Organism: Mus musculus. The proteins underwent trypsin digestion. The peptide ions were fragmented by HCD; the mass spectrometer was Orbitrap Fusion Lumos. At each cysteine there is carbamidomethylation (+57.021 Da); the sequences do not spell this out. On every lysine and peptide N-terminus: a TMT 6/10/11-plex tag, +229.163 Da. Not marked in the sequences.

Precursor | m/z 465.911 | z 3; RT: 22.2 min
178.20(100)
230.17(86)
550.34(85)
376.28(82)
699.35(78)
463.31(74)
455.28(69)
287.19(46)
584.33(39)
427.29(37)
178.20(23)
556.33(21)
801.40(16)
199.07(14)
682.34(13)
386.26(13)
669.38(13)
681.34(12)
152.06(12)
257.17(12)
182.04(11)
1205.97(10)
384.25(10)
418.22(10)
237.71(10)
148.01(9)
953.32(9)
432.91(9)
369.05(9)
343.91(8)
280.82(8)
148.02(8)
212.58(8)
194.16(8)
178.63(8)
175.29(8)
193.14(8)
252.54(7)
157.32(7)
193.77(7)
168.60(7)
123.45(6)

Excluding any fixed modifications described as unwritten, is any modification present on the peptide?
Yes, this peptide has oxidation on M6.

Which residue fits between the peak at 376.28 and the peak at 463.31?
Gap: 87.03 | Match: serine (S) | Residue mass: 87.03

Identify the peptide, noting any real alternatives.
GPAEDM[Oxidation]SSK - 99%

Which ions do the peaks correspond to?
230.17 = tag ion, 287.19 = b1, 376.28 = y1, 384.25 = b2, 427.29 = a3, 455.28 = b3, 463.31 = y2, 550.34 = y3, 556.33 = a4, 584.33 = b4, 681.34 = b5-H2O, 699.35 = b5

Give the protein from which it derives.
Cytoskeleton-associated protein 5 (Ckap5, A2AGT5), residues 1455 to 1463.

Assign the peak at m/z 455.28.
You are looking at b3 at m/z 455.28, which corresponds to the first 3 residues (GPA), charge 1+.

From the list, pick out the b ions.
b1, b2, b3, b4 and b5.

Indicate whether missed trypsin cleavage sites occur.
Missed cleavages: none.